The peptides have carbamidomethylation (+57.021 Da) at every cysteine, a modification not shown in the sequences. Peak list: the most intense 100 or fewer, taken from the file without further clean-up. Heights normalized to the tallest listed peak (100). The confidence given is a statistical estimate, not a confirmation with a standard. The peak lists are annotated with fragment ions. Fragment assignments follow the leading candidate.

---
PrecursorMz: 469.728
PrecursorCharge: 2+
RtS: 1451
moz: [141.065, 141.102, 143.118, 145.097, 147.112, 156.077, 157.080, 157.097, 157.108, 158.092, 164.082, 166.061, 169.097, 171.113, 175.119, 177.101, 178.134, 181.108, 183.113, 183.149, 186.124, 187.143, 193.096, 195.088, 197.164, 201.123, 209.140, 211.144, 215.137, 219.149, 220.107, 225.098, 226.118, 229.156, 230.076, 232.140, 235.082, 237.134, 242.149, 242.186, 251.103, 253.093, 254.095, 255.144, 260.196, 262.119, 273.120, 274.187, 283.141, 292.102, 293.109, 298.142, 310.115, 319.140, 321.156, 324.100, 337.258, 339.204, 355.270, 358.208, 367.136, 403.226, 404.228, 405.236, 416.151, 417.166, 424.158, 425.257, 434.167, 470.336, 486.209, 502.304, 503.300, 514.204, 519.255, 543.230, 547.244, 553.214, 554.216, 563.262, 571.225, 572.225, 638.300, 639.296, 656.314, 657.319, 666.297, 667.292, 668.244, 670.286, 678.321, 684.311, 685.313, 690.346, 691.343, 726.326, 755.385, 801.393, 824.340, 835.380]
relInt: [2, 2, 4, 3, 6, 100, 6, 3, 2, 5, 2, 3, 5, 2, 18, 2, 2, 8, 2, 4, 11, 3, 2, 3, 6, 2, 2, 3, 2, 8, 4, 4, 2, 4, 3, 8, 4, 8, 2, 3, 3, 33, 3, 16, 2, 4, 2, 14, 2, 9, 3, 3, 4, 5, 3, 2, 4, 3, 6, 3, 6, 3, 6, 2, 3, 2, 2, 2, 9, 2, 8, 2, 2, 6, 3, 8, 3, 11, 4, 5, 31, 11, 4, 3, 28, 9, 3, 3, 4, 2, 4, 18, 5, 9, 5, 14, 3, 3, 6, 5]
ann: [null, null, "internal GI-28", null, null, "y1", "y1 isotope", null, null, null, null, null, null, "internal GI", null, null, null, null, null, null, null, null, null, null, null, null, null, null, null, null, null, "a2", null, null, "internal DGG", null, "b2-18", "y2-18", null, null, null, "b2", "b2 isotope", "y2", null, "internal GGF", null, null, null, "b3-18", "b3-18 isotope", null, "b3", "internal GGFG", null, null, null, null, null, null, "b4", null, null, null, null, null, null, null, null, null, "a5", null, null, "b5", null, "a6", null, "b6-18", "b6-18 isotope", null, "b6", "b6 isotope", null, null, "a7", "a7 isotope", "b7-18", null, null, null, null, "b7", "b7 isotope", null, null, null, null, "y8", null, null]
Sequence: HDGGFGIVH
Confidence: 99%
Formula: C42H59N13O12
Monoisotopic mass: 937.4406 Da
Bonds covered: 8 of 8
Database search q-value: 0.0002
Taxon: Madurella mycetomatis
Precursor neutral mass: 937.441 Da

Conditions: Material from Madurella mycetomatis was analysed. The sample: strain: MM55; material: mycelia; treatment: iron limitation; time: 7 days; medium: iron-deplete yeast nitrogen base with glucose and glutamine, pH 6.5; extract: SDS lysate, FASP tryptic digest. The peptides come from proteins digested with trypsin. Instrument: Q Exactive (fragmentation by HCD).